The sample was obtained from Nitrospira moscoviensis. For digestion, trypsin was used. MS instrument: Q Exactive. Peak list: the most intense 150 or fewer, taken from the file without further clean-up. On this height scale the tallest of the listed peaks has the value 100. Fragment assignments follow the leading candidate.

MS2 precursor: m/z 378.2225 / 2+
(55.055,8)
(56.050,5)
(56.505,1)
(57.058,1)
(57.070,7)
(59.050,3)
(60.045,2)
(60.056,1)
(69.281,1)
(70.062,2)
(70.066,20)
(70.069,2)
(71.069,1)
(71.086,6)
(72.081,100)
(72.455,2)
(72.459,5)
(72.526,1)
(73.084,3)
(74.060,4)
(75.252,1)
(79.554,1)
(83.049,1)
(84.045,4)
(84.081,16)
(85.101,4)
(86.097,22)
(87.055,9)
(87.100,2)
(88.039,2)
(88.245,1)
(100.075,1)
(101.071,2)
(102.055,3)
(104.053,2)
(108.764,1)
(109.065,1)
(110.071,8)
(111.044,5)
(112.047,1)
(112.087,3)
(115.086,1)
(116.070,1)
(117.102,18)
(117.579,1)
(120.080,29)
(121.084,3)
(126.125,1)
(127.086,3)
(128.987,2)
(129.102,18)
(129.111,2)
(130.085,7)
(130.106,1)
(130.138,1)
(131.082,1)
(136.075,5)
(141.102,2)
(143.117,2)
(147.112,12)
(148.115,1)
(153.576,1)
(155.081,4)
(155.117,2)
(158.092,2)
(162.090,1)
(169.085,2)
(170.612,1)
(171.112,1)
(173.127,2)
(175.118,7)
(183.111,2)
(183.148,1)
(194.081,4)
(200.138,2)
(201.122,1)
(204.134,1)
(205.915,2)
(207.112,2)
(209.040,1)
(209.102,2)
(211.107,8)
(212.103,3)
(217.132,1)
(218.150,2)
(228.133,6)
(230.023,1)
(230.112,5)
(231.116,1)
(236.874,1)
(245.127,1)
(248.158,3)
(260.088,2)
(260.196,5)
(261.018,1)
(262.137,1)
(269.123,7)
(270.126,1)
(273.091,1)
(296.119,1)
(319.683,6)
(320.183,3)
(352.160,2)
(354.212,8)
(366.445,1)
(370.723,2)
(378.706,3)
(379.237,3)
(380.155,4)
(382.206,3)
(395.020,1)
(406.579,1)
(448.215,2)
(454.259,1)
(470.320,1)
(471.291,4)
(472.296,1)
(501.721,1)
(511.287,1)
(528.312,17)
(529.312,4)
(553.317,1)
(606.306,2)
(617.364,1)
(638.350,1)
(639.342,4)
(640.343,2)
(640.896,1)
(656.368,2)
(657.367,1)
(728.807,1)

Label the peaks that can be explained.
70.066 is imm(P), 71.069 is imm(P) isotope, 72.081 is imm(V), 84.045 is imm(Q-NH3), 84.081 is imm(K-NH3), 86.097 is imm(L/I), 87.055 is imm(N), 87.100 is imm(L/I) isotope, 101.071 is imm(Q), 127.086 is internal-GP-CO, 129.102 is y(1)-H2O, 130.085 is y(1)-NH3, 130.106 is y(1)-H2O isotope, 147.112 is y(1), 148.115 is y(1) isotope, 155.081 is internal-GP, 200.138 is a(2), 211.107 is b(2)-NH3, 212.103 is internal-PN, 228.133 is b(2), 260.196 is y(2), 269.123 is internal-GPN, 270.126 is internal-GPN isotope, 354.212 is a(4), 382.206 is b(4), 454.259 is y(4)-NH3, 471.291 is y(4), 472.296 is y(4) isotope, 511.287 is y(5)-NH3, 528.312 is y(5), 529.312 is y(5) isotope, 639.342 is y(6)-NH3, 640.343 is y(6)-NH3 isotope, 656.368 is y(6), 657.367 is y(6) isotope

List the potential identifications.
  VQGPNIK [99%]

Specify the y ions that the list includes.
y1, y2, y4, y5 and y6.

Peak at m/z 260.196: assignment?
The peak at m/z 260.196 is y(2): the last 2 residues (IK), charge 1+.

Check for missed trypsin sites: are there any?
Count: 0.